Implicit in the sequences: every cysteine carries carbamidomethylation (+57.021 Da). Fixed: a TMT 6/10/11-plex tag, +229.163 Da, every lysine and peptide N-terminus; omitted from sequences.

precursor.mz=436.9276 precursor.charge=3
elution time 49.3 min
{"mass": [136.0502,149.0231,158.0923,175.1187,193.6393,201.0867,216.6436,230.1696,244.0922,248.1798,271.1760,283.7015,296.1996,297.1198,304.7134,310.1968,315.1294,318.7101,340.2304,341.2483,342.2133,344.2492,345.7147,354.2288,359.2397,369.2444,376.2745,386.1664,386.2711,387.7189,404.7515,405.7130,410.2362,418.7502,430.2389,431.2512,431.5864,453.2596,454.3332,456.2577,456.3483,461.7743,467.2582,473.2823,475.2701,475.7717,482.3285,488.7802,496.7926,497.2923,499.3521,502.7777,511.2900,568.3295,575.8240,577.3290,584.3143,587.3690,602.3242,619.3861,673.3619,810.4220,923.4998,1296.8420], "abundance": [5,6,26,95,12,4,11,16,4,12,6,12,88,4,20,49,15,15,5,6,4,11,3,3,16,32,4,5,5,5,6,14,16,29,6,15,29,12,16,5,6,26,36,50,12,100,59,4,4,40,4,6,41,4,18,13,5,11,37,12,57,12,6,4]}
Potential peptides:
- RIHAENAIR (99%)
Mods: only the fixed ones
Molecular formula: C53[13C]4H98N19[15N]O15
Error: -1.2 ppm
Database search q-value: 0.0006
Protein: Charged multivesicular body protein 1b (CHMP1B, Q7LBR1)
Position in protein: 49-57
Protein's organism: Homo sapiens
Observed mass: 1307.761 Da
Peptide ends: one end was not made by the enzyme
Residues whose order the peaks leave open: none
Marked peaks: y1-17 at 158.0923, y1 at 175.1187, b1(2+) at 193.6393, internal AE at 201.0867, cleaved tag at 230.1696, internal EN at 244.0922, y2-17 at 271.1760, internal AEN-18 at 297.1198, b3-17(2+) at 310.1968, internal AEN at 315.1294, b3(2+) at 318.7101, y3-17 at 342.2133, b4-17(2+) at 345.7147, b4(2+) at 354.2288, y3 at 359.2397, internal AENA at 386.1664, b1 at 386.2711, y7(2+) at 405.7130, b5-17(2+) at 410.2362, b5(2+) at 418.7502, p-17(3+) at 431.2512, y4-17 at 456.2577, b6-17(2+) at 467.2582, y4 at 473.2823, b6(2+) at 475.7717, b2-17 at 482.3285, b2 at 499.3521, b7-17(2+) at 502.7777, b7(2+) at 511.2900, y5-18 at 584.3143, y5 at 602.3242, b3-17 at 619.3861, y6 at 673.3619, y7 at 810.4220, y8 at 923.4998

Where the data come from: Sample organism: Homo sapiens. The sample: material: lung tissue; clinical group: never-smoker lung adenocarcinoma without EGFR or ALK alteration; extract: tryptic peptides, high-pH reversed-phase fraction, global proteome; fraction: 12. Enzymatic digestion was performed using trypsin. Measured on Q Exactive (HCD).